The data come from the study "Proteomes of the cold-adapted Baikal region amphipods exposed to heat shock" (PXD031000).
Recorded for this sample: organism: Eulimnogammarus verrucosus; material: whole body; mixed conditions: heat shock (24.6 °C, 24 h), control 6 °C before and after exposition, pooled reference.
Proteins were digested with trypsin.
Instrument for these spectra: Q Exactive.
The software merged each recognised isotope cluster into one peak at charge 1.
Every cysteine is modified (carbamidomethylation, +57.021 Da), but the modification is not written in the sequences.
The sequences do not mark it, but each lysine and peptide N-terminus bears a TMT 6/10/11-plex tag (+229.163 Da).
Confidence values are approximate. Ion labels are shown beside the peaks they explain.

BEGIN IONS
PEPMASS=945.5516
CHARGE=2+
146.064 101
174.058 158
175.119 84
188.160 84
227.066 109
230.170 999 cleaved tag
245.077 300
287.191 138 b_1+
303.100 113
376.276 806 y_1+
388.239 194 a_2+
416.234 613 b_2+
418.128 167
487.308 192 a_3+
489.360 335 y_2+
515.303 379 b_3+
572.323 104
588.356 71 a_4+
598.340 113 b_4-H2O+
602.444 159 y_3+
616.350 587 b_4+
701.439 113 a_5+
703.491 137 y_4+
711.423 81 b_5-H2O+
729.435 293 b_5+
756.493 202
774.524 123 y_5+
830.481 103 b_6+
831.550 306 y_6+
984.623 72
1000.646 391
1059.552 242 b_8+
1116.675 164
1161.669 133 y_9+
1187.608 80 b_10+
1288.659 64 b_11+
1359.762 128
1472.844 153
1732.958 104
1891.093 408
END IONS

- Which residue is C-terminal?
  Lysine, i.e. K.

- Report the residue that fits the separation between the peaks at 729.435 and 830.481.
  The gap amounts to 101.046; the matching residue is threonine (T) at residue mass 101.048.

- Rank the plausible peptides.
  GEVTITNDGATILK
Estimated confidence: near certain
Other contenders: nothing close

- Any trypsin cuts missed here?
  Zero.